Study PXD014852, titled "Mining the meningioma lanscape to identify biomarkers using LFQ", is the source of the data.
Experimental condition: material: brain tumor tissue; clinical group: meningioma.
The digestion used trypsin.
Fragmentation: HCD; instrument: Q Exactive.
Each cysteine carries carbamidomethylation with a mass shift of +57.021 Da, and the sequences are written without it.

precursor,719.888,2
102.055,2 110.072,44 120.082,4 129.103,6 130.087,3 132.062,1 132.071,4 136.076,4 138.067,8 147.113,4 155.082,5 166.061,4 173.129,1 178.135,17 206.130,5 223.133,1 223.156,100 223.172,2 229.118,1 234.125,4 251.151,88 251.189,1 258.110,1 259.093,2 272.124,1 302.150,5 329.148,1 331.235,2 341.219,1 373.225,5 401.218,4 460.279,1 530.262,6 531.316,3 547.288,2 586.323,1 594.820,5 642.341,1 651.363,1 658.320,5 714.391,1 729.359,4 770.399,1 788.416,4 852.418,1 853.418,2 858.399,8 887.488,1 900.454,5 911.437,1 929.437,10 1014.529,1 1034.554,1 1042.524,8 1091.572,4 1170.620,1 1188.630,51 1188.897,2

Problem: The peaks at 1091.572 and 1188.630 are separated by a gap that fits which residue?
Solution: Here the gap is 97.058, a match for proline (P) with its residue mass of 97.053.

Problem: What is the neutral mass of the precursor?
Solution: The expression (m/z − 1.00728) × 2 evaluates to 1437.761 Da.

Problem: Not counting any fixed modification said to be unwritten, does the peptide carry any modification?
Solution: None.

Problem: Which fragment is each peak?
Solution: 147.113 (y1) | 331.235 (y3) | 460.279 (y4) | 531.316 (y5) | 788.416 (y7) | 887.488 (y8) | 1034.554 (y9) | 1091.572 (y10) | 1188.630 (y11) | 594.820 (y11++) | 251.151 (b2) | 651.363 (b6) | 129.103 (y1-H2O) | 130.087 (y1-NH3) | 642.341 (y6-NH3) | 770.399 (y7-H2O) | 1170.620 (y11-H2O) | 223.156 (a2) | 155.082 (int(PG)) | 229.118 (int(VE)) | 258.110 (int(EQ)) | 272.124 (int(AEA)) | 302.150 (int(PGF)) | 329.148 (int(EQA)) | 401.218 (int(PGFV)) | 530.262 (int(PGFVE)) | 658.320 (int(PGFVEQ)) | 102.055 (Imm-E) | 110.072 (Imm-H) | 120.082 (Imm-F)

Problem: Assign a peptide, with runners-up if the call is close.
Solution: HLPGFVEQAEALK (0.99)

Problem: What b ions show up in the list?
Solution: b2 and b6.

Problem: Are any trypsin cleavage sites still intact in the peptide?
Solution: No, none.